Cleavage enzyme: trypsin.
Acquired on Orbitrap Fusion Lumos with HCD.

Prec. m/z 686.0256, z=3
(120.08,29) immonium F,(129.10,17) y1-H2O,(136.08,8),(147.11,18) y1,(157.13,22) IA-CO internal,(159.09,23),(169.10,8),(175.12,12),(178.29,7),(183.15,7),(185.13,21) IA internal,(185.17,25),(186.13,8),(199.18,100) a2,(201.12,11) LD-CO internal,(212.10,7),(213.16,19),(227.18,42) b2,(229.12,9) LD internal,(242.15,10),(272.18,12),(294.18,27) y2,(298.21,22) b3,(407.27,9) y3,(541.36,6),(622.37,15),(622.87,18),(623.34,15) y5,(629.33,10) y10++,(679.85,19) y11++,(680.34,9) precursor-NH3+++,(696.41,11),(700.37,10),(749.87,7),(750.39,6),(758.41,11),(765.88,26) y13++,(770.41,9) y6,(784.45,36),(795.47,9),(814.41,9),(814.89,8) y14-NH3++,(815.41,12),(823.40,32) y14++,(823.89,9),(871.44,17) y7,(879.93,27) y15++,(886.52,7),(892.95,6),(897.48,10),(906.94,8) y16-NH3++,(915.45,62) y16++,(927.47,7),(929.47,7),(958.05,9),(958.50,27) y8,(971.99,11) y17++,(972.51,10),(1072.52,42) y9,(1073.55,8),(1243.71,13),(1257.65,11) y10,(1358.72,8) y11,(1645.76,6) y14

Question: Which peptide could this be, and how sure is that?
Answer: IIALDGDTK[Carbamidomethyl]NSTFSELFK - 0.90